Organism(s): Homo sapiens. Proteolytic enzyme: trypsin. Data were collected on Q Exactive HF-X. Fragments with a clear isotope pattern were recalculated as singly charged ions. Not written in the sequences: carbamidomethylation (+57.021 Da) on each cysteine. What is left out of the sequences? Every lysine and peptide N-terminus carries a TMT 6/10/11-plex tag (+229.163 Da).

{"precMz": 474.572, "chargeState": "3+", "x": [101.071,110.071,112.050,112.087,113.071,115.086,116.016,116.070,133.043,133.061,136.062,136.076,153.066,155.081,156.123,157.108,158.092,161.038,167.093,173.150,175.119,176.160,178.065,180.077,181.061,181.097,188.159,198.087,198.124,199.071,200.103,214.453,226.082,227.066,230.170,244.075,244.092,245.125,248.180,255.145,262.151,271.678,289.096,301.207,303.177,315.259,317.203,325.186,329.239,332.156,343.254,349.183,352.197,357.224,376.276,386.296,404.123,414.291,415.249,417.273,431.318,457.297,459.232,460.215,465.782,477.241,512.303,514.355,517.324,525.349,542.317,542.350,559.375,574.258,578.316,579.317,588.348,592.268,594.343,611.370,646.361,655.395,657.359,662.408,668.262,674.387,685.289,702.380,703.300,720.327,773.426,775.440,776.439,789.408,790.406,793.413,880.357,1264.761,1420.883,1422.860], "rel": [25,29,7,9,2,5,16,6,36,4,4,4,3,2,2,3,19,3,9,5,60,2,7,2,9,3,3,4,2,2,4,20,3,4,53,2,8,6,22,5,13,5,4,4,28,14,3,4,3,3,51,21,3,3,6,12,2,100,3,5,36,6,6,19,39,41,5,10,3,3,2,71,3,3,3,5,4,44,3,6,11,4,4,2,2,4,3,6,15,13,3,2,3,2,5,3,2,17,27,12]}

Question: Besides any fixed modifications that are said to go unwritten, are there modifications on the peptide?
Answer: No, none to report.

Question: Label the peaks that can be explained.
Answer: 175.119 [y1 +R] | 262.151 [y2 +S] | 349.183 [y3 +S] | 477.241 [y4 +Q] | 592.268 [y5 +D] | 720.327 [y6 +Q] | 880.357 [y7 +C] | 343.254 [b1 +L] | 414.291 [b2 +A] | 542.350 [b3 +Q] | 702.380 [b4 +C] | 157.108 [y1-H2O] | 158.092 [y1-NH3] | 245.125 [y2-NH3] | 332.156 [y3-NH3] | 459.232 [y4-H2O] | 460.215 [y4-NH3] | 574.258 [y5-H2O] | 703.300 [y6-NH3] | 315.259 [a1] | 386.296 [a2] | 514.355 [a3] | 674.387 [a4] | 200.103 [int(AQ)] | 244.092 [int(QD)] | 289.096 [int(QC)] | 404.123 [int(CQD)] | 101.071 [Imm-Q] | 112.087 [Imm-R-NH3] | 133.043 [Imm-C(cam)] | 230.170 [whole tag]

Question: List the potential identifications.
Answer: LAQCQDQSSR
Est. probability: 0.99

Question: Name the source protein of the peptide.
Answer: Olfactomedin-like protein 3 (OLFML3, Q9NRN5), residues 41 to 50.

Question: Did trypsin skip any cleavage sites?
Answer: No site was missed.